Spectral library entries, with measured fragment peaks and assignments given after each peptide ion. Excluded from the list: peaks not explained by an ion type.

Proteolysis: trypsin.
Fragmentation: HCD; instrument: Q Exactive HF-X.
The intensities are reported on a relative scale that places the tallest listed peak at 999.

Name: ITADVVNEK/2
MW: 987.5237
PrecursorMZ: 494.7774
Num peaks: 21
102.057 129 immonium E
129.104 507 y1-H2O
130.088 159 y1-NH3
147.115 268 y1
187.147 967 a2
197.131 340 b2-H2O
215.142 514 b2
258.148 82 y2-H2O
268.167 104 b3-H2O
276.159 100 y2
286.144 145 internal ADV
288.124 131 internal TAD
373.178 151 y3-NH3
387.192 129 internal TADV
390.204 437 y3
486.267 72 parent-NH3++
489.275 310 y4
588.344 304 y5
703.371 381 y6
774.410 999 y7
875.459 761 y8
Confidence: 99%

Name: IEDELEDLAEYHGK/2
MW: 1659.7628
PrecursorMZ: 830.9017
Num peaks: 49
102.057 75 immonium E
110.073 68 immonium H
129.104 84 y1-H2O
147.115 72 y1
195.090 64 internal HG
204.137 437 y2
215.142 980 a2
217.085 69 internal ED-CO
227.069 76 internal ED-H2O
243.138 994 b2
245.080 533 internal ED
301.133 73 internal YH
323.188 82 y3-H2O
340.156 60 b3-H2O
341.198 652 y3
356.114 129 internal EDE-H2O
358.166 993 b3
374.124 311 internal EDE
459.216 214 a4
469.198 242 b4-H2O
471.253 62 internal LEDL
487.210 777 b4
504.264 500 y4
572.302 179 a5
582.287 55 b5-H2O
587.798 67 y10++
600.297 152 b5
615.301 65 y5-H2O
633.308 385 y5
643.316 62 y11-H2O++
652.325 49 y11++
704.346 659 y6
709.836 193 y12++
729.334 103 b6
765.353 79 y13-H2O++
774.357 148 y13++
817.432 466 y7
821.894 77 parent-H2O++
844.366 151 b7
932.460 745 y8
1043.495 193 y9-H2O
1044.484 72 y9-NH3
1061.505 999 y9
1174.592 504 y10
1285.629 67 y11-H2O
1303.635 161 y11
1400.647 61 y12-H2O
1418.662 552 y12
1547.707 95 y13
Confidence: 99%

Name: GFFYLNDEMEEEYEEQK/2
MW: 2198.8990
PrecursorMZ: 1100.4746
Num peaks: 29
120.083 857 immonium F
129.104 79 y1-H2O
136.078 192 immonium Y
147.115 115 y1
177.105 152 a2
205.100 260 b2
249.163 112 internal YL-CO
258.148 119 y2-NH3
275.175 138 y2
277.158 74 internal YL
283.148 224 internal FY-CO
311.143 147 internal FY
352.171 999 b3
386.209 169 y3-H2O
404.221 157 y3
487.241 193 a4
515.240 297 b4
533.264 271 y4
600.331 119 a5
628.325 85 b5
696.331 312 y5
825.377 155 y6
954.420 225 y7
1083.458 288 y8
1214.505 304 y9
1343.546 178 y10
1458.572 241 y11
1572.625 433 y12
1685.708 225 y13
Confidence: 99%